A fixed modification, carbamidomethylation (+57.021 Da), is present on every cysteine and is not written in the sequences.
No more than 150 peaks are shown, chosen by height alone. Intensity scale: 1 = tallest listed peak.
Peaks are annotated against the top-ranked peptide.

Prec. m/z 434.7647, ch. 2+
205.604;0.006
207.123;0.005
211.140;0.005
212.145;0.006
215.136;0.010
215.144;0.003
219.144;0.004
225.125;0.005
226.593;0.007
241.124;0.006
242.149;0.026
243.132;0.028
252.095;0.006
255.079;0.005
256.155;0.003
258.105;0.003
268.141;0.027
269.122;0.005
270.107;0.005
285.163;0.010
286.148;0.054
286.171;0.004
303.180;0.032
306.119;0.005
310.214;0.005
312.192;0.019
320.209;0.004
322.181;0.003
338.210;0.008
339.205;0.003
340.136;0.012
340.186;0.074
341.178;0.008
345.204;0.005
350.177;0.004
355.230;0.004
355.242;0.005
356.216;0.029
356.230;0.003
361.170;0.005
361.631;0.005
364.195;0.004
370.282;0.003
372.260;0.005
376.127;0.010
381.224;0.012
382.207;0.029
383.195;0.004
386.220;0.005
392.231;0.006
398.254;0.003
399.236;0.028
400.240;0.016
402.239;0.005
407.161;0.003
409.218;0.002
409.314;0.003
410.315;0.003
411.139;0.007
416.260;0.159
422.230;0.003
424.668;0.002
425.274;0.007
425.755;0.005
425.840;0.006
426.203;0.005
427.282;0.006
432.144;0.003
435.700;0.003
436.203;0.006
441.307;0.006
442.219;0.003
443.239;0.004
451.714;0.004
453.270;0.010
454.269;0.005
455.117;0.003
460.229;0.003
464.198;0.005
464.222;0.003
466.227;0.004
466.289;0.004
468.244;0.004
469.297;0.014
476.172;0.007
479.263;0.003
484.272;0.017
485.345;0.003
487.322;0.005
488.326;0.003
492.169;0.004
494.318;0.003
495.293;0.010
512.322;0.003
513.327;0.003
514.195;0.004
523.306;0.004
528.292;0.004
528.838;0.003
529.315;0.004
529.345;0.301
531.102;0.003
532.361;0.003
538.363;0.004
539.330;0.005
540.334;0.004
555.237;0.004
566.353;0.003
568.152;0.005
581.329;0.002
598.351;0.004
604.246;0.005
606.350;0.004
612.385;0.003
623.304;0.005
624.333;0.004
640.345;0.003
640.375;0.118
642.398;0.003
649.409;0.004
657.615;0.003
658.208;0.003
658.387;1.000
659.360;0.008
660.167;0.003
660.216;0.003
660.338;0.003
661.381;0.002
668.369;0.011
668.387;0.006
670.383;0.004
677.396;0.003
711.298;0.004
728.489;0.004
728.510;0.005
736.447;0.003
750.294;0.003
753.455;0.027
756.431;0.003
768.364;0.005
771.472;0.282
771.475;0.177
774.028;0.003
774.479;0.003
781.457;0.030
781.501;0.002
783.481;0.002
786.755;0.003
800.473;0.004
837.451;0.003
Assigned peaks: 303.180 y2+ +QR, 416.260 y3+ +L, 529.345 y4+ +I, 658.387 y5+ +E, 771.472 y6+ +I, 340.186 b3+ +PIE, 453.270 b4+ +I, 566.353 b5+ +L, 286.148 y2-NH3+, 398.254 y3-H2O+, 399.236 y3-NH3+, 512.322 y4-NH3+, 640.375 y5-H2O+, 753.455 y6-H2O+, 312.192 a3+, 425.274 a4+, 538.363 a5+, 225.125 IE-H2O internal, 242.149 LQ internal, 243.132 IE internal, 338.210 IEI-H2O internal, 356.216 IEI internal, 400.240 y3-NH3+ M+1, 454.269 b4+ M+1
Plausible peptides:
* PIEILQR | 0.99
Modified residues: none; Calculated mass: 867.5178 Da; Backbone bonds with an ion: 5 of 6; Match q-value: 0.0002; Source protein: Chromosome-partitioning protein ParB (parB, B8GW30); Location: 48-54; Order not shown by the fragments: Q6-R7

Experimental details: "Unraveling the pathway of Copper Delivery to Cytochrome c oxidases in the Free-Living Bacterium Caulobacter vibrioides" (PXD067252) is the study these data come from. This sample is of Caulobacter vibrioides NA1000 origin. Sample conditions: strain: NA1000; material: whole cells. Enzyme used for proteolysis: trypsin. Data were collected on timsTOF Pro.